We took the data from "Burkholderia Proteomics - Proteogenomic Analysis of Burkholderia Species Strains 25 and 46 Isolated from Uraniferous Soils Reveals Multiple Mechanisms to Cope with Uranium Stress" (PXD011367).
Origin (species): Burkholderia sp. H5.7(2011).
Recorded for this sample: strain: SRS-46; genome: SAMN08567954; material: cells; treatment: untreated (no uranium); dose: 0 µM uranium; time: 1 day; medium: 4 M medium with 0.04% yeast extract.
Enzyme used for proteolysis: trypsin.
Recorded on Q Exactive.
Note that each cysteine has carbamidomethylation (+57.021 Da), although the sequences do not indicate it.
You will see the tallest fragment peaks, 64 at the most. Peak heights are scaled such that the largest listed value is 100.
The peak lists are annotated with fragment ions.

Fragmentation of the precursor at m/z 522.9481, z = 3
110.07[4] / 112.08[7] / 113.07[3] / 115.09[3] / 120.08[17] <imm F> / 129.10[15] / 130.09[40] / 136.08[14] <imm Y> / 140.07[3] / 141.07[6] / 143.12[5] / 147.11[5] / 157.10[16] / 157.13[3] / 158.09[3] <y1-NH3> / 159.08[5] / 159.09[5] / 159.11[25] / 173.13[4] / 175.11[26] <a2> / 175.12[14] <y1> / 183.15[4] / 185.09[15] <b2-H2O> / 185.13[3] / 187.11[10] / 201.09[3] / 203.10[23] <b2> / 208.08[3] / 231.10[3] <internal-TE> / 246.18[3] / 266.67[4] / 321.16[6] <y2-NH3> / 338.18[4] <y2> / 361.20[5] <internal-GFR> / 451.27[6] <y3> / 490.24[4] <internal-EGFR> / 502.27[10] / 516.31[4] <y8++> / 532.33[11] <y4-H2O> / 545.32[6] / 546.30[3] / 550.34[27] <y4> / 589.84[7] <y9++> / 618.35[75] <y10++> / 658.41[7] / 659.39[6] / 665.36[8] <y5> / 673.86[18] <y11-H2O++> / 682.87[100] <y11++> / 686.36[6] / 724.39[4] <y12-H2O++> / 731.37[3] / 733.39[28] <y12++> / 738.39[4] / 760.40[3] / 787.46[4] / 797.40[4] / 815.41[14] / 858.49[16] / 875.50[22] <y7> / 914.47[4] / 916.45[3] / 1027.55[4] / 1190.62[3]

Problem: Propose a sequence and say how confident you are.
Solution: TTEGFRPIDVLYR 0.99